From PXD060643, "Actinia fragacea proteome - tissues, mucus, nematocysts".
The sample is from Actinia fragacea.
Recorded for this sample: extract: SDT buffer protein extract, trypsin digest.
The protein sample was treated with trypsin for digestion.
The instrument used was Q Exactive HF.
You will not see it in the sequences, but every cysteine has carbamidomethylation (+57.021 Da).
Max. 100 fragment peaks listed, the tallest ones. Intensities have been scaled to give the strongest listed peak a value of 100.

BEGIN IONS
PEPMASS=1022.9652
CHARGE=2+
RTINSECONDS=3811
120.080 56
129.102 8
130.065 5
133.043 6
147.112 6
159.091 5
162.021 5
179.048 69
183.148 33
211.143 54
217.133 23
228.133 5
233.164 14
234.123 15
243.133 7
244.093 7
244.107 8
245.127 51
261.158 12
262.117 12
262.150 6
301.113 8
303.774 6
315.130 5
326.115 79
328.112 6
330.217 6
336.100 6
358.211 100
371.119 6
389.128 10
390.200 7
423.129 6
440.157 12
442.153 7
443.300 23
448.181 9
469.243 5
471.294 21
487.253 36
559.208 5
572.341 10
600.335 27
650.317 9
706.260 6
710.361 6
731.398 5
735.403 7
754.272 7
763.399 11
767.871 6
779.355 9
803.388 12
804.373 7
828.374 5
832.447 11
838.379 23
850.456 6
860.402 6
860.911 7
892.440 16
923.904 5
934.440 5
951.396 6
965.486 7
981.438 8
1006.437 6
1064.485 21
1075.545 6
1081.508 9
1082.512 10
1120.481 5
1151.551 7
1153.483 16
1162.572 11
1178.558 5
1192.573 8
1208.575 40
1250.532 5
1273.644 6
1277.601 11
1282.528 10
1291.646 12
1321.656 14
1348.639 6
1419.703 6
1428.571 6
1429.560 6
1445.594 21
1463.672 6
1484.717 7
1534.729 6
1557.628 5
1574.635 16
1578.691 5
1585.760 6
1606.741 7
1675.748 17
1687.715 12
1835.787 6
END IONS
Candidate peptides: {"LPFIEYEGDKVQDANFC": "99%"}
Modified residues: only the fixed ones
Elemental formula: C92H133N21O30S
Theoretical neutral mass: 2043.9248 Da
Mass error: -4.4 ppm
Explained intensity: 71%
Bond coverage: 14 of 16
Observed mass: 2043.916 Da
Peptide ends: one end was not made by the enzyme
Order not shown by the fragments: L1-P2, G8-D9
Explained peaks: {"179.048": "y1", "326.115": "y2", "440.157": "y3", "754.272": "y6", "981.438": "y8", "1153.483": "y10", "1282.528": "y11", "1445.594": "y12", "1574.635": "y13", "1687.715": "y14", "211.143": "b2", "358.211": "b3", "471.294": "b4", "600.335": "b5", "763.399": "b6", "892.440": "b7", "1064.485": "b9", "1192.573": "b10", "1291.646": "b11", "1419.703": "b12", "710.361": "b12^2", "1534.729": "b13", "767.871": "b13^2", "803.388": "b14^2", "860.402": "b15^2", "423.129": "y3-NH3", "1428.571": "y12-NH3", "1273.644": "b11-H2O", "183.148": "a2", "330.217": "a3", "443.300": "a4", "572.341": "a5", "735.403": "a6", "217.133": "internal PF-CO", "228.133": "internal VQ", "233.164": "internal FI-CO", "234.123": "internal NF-CO", "243.133": "internal IE", "244.093": "internal QD", "245.127": "internal PF", "261.158": "internal FI", "262.117": "internal NF", "301.113": "internal DAN", "315.130": "internal QDA", "390.200": "internal FIE", "448.181": "internal DANF", "487.253": "internal PFIE", "650.317": "internal PFIEY", "779.355": "internal PFIEYE", "120.080": "Imm-F", "133.043": "Imm-C(cam)", "860.911": "b15^2+i"}